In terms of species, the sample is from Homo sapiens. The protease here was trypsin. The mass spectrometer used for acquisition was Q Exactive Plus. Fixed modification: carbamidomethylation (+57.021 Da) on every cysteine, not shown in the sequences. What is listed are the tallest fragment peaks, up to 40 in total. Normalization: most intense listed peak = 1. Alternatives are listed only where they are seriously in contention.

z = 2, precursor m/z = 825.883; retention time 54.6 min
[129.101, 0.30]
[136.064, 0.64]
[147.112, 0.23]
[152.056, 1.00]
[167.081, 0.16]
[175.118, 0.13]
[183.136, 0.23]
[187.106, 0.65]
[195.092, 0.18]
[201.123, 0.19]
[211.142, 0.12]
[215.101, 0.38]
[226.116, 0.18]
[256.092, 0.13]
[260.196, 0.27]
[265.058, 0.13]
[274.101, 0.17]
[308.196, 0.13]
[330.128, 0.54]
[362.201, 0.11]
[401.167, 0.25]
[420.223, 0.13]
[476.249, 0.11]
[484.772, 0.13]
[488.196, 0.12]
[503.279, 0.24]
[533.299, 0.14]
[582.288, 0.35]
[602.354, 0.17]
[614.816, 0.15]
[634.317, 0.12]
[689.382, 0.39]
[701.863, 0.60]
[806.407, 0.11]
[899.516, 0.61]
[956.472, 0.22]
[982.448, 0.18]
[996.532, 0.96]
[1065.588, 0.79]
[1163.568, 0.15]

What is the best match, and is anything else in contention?
DVDASPS(ph)PLSVQDLK
Conf.: secure, 99%

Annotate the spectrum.
y1-H2O at 129.10, y1 at 147.11, a2 at 187.11, int. LS at 201.12, int. PL at 211.14, b2 at 215.10, int. DAS-H2O at 256.09, y2 at 260.20, int. PS(ph) at 265.06, int. DAS at 274.10, b3 at 330.13, b4 at 401.17, y9-H3PO4++ at 484.77, b5 at 488.20, y4 at 503.28, y10-H3PO4++ at 533.30, y10++ at 582.29, y5 at 602.35, y6 at 689.38, y8 at 899.52, y10-H3PO4 at 1065.59, y10 at 1163.57